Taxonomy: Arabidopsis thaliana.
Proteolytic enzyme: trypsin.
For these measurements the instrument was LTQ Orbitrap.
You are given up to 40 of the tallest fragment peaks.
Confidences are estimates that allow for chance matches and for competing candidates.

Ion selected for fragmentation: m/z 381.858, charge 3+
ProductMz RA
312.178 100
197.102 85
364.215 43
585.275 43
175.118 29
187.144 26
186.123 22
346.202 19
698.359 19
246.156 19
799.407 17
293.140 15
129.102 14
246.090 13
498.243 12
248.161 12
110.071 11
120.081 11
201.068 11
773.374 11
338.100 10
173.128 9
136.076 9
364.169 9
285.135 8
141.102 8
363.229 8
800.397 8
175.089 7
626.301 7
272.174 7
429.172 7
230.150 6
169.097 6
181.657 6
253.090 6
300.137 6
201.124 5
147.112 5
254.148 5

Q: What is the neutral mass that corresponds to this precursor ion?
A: (m/z − 1.00728) × 3 = 1142.552 Da.

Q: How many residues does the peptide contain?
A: A total of 10 residues.

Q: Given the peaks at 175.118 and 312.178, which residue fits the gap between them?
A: The gap is 137.060, which matches histidine (H), residue mass 137.059.

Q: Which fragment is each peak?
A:
imm(H)	110.071
y1	175.118
b2	246.090
y5^2	293.140
y2	312.178
y4	498.243
y5	585.275
y6	698.359
y7	799.407

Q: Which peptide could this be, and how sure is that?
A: MNVTLSADHR
Probability: 0.99

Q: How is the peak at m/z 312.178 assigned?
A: Peak m/z 312.178 -> y2: the last 2 residues (HR), charge 1+.

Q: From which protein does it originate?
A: Dihydrolipoyllysine-residue acetyltransferase component 1 of pyruvate dehydrogenase complex, mitochondrial (LTA3, Q0WQF7), residues 602 to 611 (shared; other genes: 3).

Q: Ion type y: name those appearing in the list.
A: y1, y2, y4, y5, y6 and y7.